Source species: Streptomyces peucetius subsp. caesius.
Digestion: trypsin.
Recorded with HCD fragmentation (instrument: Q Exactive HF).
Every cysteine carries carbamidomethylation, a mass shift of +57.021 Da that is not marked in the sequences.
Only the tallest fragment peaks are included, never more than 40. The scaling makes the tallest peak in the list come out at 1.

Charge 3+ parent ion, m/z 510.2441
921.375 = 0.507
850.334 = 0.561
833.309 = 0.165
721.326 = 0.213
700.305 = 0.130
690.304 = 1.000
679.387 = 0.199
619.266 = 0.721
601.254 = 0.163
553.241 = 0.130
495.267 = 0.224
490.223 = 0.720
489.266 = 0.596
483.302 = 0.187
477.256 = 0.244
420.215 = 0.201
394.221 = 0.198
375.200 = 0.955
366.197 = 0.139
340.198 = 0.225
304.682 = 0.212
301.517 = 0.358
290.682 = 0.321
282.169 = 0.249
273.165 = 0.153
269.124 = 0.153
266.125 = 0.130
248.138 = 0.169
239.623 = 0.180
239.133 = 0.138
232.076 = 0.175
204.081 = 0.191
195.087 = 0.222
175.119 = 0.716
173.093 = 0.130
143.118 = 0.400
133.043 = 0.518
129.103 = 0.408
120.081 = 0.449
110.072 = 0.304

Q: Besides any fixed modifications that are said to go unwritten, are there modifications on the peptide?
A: Negative.

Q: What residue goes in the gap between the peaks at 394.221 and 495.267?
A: The observed gap, 101.046, agrees with the residue mass of threonine (T), 101.048.

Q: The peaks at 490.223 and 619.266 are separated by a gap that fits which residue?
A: Peak-to-peak difference 129.043; matches glutamate (E), residue mass 129.043.

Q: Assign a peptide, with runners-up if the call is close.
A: KAGHTLACAEDAER [99%]

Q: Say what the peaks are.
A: 110.072 = H immonium, 120.081 = b3-H2O++, 133.043 = C(cam) immonium, 175.119 = y1, 195.087 = int GH, 204.081 = int AC-CO, 232.076 = int AC, 239.133 = b5-H2O++, 239.623 = b5-NH3++, 248.138 = b5++, 266.125 = int AGH, 304.682 = b6++, 340.198 = b7++, 375.200 = y3, 394.221 = b4, 420.215 = b8++, 477.256 = b5-H2O, 490.223 = y4, 495.267 = b5, 601.254 = y5-H2O, 619.266 = y5, 679.387 = b7, 690.304 = y6, 833.309 = y7-NH3, 850.334 = y7, 921.375 = y8

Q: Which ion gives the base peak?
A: m/z 690.304 is due to y6, that is, the last 6 residues (AEDAER), charge 1+.